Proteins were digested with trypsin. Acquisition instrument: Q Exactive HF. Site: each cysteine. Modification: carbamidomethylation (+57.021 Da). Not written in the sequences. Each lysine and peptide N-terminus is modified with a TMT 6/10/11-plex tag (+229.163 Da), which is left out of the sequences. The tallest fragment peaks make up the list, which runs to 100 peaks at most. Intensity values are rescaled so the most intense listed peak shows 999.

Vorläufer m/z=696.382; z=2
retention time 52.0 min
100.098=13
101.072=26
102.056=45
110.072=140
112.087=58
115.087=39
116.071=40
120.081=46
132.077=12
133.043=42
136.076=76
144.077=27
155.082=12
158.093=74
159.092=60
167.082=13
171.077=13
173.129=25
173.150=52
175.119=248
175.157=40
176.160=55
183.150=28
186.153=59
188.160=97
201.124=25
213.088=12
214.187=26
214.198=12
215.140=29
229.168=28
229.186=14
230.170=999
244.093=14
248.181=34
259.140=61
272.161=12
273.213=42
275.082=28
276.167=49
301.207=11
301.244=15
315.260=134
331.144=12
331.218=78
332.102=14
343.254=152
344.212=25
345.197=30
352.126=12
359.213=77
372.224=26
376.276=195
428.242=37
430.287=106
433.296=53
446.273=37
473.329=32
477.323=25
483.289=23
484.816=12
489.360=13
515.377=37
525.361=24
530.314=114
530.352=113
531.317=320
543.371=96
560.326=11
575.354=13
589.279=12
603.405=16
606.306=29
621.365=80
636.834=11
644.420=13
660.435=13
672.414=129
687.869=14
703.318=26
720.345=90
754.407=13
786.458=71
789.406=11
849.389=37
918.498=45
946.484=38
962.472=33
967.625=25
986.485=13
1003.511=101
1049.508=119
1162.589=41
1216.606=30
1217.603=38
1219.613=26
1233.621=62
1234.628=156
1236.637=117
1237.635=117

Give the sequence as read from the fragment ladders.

The precursor has m/z 696.382 and charge 2+, which gives a neutral mass of 1390.749 Da.

The y ladder begins at 19.018 (water plus a proton) and is read from the C-terminus:
y1 175.119: +156.101 = R
y2 276.167: +101.048 = T
y4 446.273: +170.106 = possibly A + V, or G + L/I
y5 606.306: +160.033 = C(+57.02)
y6 720.345: +114.039 = N
y7 849.389: +129.044 = E
y8 962.472: +113.083 = L/I
y9 1049.508: +87.036 = S
Spacing between the final y ion and MH+: 342.25 = L/I with the terminal +229.16

From a start of one proton (1.007), the b ions read from the N-terminal end:
b1 343.254: +342.247 = L/I with the terminal +229.16
b2 430.287: +87.033 = S
b3 543.371: +113.084 = L/I
b4 672.414: +129.043 = E
b5 786.458: +114.044 = N
b6 946.484: +160.026 = C(+57.02)
b7 1003.511: +57.027 = G
From the last b ion to the whole peptide (MH+ - H2O): 370.24 = an unread stretch

Given the precursor mass, the b ion at 1003.511 and the y ion at 276.167 break bonds that are 113.09 apart: L/I

It matches LSLENCGLTR, which is 1390.744 Da by calculation. These steps cannot tell L from I.

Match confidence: 0.99
Assigned peaks: Imm-E = 102.056, Imm-R-NH3 = 112.087, Imm-C(cam) = 133.043, y1-NH3 = 158.093, y1 = 175.119, tag ion = 230.170, y2-NH3 = 259.140, internal GLT = 272.161, y2 = 276.167, a1 = 315.260, internal CGL = 331.144, internal NCG = 332.102, b1 = 343.254, y3-NH3 = 372.224, b2 = 430.287, y4 = 446.273, a3 = 515.377, b3-H2O = 525.361, b3 = 543.371, y5-NH3 = 589.279, y5 = 606.306, a4 = 644.420, b4 = 672.414, p-NH3^2+ = 687.869, y6-NH3 = 703.318, y6 = 720.345, b5 = 786.458, y7 = 849.389, a6 = 918.498, b6 = 946.484, y8 = 962.472, b7-NH3 = 986.485, b7 = 1003.511, y9 = 1049.508